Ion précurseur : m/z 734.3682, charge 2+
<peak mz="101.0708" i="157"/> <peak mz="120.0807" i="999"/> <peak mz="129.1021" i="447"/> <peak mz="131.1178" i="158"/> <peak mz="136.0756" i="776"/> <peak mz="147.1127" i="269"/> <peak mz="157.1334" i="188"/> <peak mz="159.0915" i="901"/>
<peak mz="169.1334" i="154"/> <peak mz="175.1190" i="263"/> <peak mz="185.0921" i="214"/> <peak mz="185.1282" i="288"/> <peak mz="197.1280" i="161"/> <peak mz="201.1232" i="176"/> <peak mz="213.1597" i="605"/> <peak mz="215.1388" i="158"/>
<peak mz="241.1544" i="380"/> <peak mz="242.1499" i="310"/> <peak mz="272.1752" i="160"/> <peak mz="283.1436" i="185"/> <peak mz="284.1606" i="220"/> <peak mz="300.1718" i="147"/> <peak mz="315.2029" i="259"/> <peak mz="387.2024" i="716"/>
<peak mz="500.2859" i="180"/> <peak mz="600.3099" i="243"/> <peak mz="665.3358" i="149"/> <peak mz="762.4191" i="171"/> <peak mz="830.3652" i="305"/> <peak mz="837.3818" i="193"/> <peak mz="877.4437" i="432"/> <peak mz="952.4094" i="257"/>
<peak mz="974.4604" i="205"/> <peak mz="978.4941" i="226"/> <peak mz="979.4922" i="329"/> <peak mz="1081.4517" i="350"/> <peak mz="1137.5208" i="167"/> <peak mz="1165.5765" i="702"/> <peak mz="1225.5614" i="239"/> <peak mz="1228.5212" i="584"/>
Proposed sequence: LAFYD(-18.01)YIGNNPAK, 35%
Observed mass: 1466.722 Da
What each peak is: y1 = 147.1127 | y3 = 315.2029 | y6 = 600.3099 | b2 = 185.1282 | y1-H2O = 129.1021 | y2-NH3 = 201.1232 | a2 = 157.1334 | immonium F = 120.0807 | immonium Y = 136.0756

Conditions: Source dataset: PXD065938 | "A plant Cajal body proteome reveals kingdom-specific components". The sample is from Nicotiana benthamiana. Sample details: material: leaf nuclear fractions and isolated Cajal bodies; extract: fluorescence-activated sorted nuclei and particles, crosslink reversed; method: label-free, Orbitrap Exploris 480, top20 HCD; pooled peak list. enzyme=trypsin. The software merged each recognised isotope cluster into one peak at charge 1.